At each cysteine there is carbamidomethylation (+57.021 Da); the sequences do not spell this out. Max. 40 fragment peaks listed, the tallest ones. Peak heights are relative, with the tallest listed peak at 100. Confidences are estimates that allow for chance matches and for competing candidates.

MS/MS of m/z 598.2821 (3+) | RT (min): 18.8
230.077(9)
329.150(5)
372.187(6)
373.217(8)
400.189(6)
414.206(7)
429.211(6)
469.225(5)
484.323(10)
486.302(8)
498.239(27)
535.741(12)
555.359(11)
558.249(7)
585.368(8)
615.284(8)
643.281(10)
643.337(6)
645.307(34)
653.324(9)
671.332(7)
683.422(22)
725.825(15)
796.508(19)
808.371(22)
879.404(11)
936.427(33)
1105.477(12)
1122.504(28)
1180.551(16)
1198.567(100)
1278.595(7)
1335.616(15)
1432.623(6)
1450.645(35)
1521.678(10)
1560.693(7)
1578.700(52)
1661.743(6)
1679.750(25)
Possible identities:
- LTGAN(+0.98)GGVWGAYFGEHR (secure, 98%)
Calculated monoisotopic mass: 1791.8329 Da; Precursor mass error: -4.7 ppm; Explained intensity: 58%; Cleavages seen: 12 of 16; Taxon: Akkermansia muciniphila; Precursor neutral mass: 1791.824 Da; Order not shown by the fragments: G7-V8, G14-R17
What each peak is:
230.077(9) "N(+0.98)GG internal"
329.150(5) "unknown"
372.187(6) "unknown"
373.217(8) "unknown"
400.189(6) "unknown"
414.206(7) "unknown"
429.211(6) "unknown"
469.225(5) "unknown"
484.323(10) "unknown"
486.302(8) "unknown"
498.239(27) "y4"
535.741(12) "unknown"
555.359(11) "unknown"
558.249(7) "unknown"
585.368(8) "unknown"
615.284(8) "unknown"
643.281(10) "unknown"
643.337(6) "a8"
645.307(34) "y5"
653.324(9) "b8-H2O"
671.332(7) "b8"
683.422(22) "unknown"
725.825(15) "y13 2+"
796.508(19) "unknown"
808.371(22) "y6"
879.404(11) "y7"
936.427(33) "y8"
1105.477(12) "y9-NH3"
1122.504(28) "y9"
1180.551(16) "unknown"
1198.567(100) "unknown"
1278.595(7) "y11"
1335.616(15) "y12"
1432.623(6) "y13-H2O"
1450.645(35) "y13"
1521.678(10) "y14"
1560.693(7) "y15-H2O"
1578.700(52) "y15"
1661.743(6) "y16-H2O"
1679.750(25) "y16"

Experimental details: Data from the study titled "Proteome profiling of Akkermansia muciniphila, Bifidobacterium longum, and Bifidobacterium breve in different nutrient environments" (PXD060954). Source species: Akkermansia muciniphila ATCC BAA-835. Sample conditions: strain: ATCC BAA-835; treatment: monoculture; medium: BHI base medium; material: cell pellet; time: 24 h. The protease here was trypsin. For these measurements the instrument was timsTOF Pro.